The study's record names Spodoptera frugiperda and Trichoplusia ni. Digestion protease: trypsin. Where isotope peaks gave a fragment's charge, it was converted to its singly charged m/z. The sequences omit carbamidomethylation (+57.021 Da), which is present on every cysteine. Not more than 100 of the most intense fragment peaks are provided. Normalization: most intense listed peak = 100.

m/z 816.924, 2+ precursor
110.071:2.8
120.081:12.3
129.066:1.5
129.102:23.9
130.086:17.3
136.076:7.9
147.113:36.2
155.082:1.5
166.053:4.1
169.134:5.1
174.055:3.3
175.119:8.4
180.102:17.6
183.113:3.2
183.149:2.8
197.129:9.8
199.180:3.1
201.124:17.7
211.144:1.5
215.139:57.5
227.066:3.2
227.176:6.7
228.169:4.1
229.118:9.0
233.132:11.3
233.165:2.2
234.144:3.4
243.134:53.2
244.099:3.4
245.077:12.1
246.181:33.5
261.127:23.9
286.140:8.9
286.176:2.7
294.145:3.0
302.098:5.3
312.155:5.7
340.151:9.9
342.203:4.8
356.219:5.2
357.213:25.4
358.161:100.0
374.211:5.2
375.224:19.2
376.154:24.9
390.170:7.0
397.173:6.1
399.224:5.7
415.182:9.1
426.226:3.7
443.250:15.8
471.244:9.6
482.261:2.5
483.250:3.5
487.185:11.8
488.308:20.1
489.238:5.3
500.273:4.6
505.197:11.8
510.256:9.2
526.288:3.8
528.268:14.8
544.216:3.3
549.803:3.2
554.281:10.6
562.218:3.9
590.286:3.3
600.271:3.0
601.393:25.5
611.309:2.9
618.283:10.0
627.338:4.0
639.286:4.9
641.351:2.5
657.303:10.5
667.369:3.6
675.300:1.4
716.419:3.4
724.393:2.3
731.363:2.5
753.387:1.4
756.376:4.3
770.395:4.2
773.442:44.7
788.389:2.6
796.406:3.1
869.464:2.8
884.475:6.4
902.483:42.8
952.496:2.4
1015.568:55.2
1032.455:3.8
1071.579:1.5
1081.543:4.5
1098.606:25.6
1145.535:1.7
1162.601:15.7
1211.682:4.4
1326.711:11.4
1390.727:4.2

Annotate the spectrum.
147.113  y1 +K
246.181  y2 +V
375.224  y3 +E
488.308  y4 +L
601.393  y5 +L
716.419  y6 +D
773.442  y7 +G
902.483  y8 +E
1015.568  y9 +L
1162.601  y10 +M(+15.99)
1390.727  y12 +DL
243.134  b2 +LE
358.161  b3 +D
471.244  b4 +L
618.283  b5 +M(+15.99)
731.363  b6 +L
1032.455  b9 +EGD
1145.535  b10 +L
129.102  y1-18
130.086  y1-17
228.169  y2-18
357.213  y3-18
884.475  y8-18
1098.606  y10-64
1211.682  y11-64
1326.711  y12-64
340.151  b3-18
554.281  b5-64
600.271  b5-18
667.369  b6-64
796.406  b7-64
1081.543  b10-64
215.139  a2
443.250  a4
590.286  a5
199.180  int. LL-28
201.124  int. DL-28
227.066  int. ED-18
227.176  int. LL
229.118  int. DL
233.132  int. LM(+15.99)-28
245.077  int. ED
261.127  int. LM(+15.99)
286.140  int. GDL
302.098  int. EGD
342.203  int. DLL
356.219  int. LLE
374.211  int. LM(+15.99)L
376.154  int. DLM(+15.99)
390.170  int. M(+15.99)LE
399.224  int. GDLL
415.182  int. LEGD
489.238  int. DLM(+15.99)L
505.197  int. EDLM(+15.99)

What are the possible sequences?
LEDLM(+15.99)LEGDLLEVK 99%